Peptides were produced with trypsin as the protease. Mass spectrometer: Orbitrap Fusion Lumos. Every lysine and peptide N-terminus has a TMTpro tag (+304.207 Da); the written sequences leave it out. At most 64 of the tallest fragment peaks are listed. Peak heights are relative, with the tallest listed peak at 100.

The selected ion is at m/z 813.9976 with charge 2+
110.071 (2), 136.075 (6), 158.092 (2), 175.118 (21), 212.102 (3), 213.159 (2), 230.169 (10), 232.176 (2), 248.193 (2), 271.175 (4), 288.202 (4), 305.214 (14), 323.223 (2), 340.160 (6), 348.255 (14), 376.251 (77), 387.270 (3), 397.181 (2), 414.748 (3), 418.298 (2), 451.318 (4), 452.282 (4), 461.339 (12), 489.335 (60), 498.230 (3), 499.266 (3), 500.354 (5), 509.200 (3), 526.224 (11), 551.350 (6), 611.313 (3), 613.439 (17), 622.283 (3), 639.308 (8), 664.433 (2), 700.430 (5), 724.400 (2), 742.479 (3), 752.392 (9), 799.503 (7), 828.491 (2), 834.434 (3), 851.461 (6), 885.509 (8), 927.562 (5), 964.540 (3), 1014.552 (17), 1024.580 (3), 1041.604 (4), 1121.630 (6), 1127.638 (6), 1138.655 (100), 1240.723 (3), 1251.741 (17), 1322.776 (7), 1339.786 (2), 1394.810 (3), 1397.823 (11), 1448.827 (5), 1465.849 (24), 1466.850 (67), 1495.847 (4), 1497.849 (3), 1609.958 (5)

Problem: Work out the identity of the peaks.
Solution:
158.092 → y1-17
175.118 → y1
212.102 → internal PN
213.159 → internal LV
271.175 → y2-17
288.202 → y2
305.214 → intact tag
340.160 → internal PNQ
348.255 → a1
376.251 → b1
387.270 → y3
397.181 → internal PNQG
461.339 → a2
489.335 → b2
500.354 → y4
526.224 → internal PNQGE
613.439 → y5
639.308 → internal PNQGEI
700.430 → b4
742.479 → y6
799.503 → y7
828.491 → b5
885.509 → b6
927.562 → y8
1014.552 → b7
1024.580 → y9-17
1041.604 → y9
1121.630 → y10-17
1127.638 → b8
1138.655 → y10
1240.723 → b9
1251.741 → y11
1339.786 → b10

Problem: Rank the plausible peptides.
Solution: AIPNQGEILVIR 99%

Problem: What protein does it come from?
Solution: Dynamin-2 (Dnm2, P39054), residues 511 to 522.

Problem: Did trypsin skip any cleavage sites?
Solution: None were missed.